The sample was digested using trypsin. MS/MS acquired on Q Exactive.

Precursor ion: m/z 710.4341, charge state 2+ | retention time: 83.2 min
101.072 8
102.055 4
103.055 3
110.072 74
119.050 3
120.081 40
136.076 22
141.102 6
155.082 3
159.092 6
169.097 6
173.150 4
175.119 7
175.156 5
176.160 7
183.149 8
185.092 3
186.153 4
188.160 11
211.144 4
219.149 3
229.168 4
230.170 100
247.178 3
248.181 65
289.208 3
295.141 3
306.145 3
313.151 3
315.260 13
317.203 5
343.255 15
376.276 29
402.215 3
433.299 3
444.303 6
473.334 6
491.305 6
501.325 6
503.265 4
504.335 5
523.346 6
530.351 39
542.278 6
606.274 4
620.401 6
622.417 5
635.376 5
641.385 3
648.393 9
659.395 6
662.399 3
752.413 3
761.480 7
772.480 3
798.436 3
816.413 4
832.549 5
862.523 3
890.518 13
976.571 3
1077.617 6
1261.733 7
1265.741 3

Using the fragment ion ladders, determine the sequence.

The precursor sits at m/z 710.4341 with charge 2+, so the neutral mass is 1418.854 Da.

Reading the y ions from the C-terminus, with water plus a proton (19.018) as the start:
y1 376.276: +357.258 = K(+229.16)
y2 433.299: +57.023 = G
y3 530.351: +97.052 = P
y4 659.395: +129.044 = E
y5 772.480: +113.085 = L/I
y7 976.571: +204.091 = tentatively F + G, order unknown
y8 1077.617: +101.046 = T
Last y ion to MH+: 342.24 = L/I with the terminal +229.16

b series, N-terminal end first, starting from the mass of a proton (1.007):
b1 343.255: +342.248 = L/I with the terminal +229.16
b2 444.303: +101.048 = T
b3 501.325: +57.022 = G
b4 648.393: +147.068 = F
b5 761.480: +113.087 = L/I
b6 890.518: +129.038 = E
Delta mass, final b ion to full peptide (MH+ minus water): 511.33 = an unread stretch

The matched peptide is [+229.1629]-ITGFLEPGK[+229.1629], calculated mass 1418.854 Da. The mass differences alone cannot distinguish L from I.

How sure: 0.99
Explained peaks: 376.276 y1; 433.299 y2; 530.351 y3; 659.395 y4; 772.480 y5; 976.571 y7; 1077.617 y8; 343.255 b1; 444.303 b2; 501.325 b3; 648.393 b4; 761.480 b5; 890.518 b6; 641.385 y4-H2O; 315.260 a1; 473.334 a3; 620.401 a4; 862.523 a6; 306.145 int(TGF); 102.055 E immonium; 120.081 F immonium; 230.170 tag ion